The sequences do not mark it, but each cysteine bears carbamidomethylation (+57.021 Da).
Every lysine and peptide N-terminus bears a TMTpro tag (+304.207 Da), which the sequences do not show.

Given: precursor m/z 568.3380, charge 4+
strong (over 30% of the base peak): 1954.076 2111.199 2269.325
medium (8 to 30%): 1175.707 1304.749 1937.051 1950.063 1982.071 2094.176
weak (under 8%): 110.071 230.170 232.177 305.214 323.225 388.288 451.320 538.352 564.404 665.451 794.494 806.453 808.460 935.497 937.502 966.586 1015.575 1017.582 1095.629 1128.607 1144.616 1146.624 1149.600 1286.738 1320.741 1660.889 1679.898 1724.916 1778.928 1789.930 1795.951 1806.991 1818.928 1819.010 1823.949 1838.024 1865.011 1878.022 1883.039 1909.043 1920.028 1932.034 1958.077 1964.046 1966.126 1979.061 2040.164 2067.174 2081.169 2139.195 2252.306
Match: NKDEPQRETLK
Confidence: 0.90
Elemental formula: C80[13C]21H171N21[15N]6O30
Mass error: +0.8 ppm
Explained intensity: 11%
Precursor neutral mass: 2269.323 Da
Order taken from the database: N1-D3, P5-Q6
Labelled peaks: 305.214 (intact tag); 451.320 (y1); 564.404 (y2); 665.451 (y3); 794.494 (y4); 966.586 (b3); 1095.629 (b4); 1175.707 (y7); 1286.738 (y8-18); 1304.749 (y8); 1320.741 (b6)

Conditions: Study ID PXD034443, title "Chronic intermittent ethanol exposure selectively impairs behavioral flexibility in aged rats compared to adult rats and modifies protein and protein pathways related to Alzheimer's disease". Material from Rattus norvegicus was analysed. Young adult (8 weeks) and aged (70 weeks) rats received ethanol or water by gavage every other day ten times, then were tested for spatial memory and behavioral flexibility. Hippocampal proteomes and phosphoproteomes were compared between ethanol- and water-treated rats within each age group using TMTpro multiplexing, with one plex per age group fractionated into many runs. The sample: material: hippocampus; time: aged (70 weeks old at start); tmt mix: ethanol gavage and water gavage rats; fraction: 4. enzyme=trypsin. The instrument used was Q Exactive HF.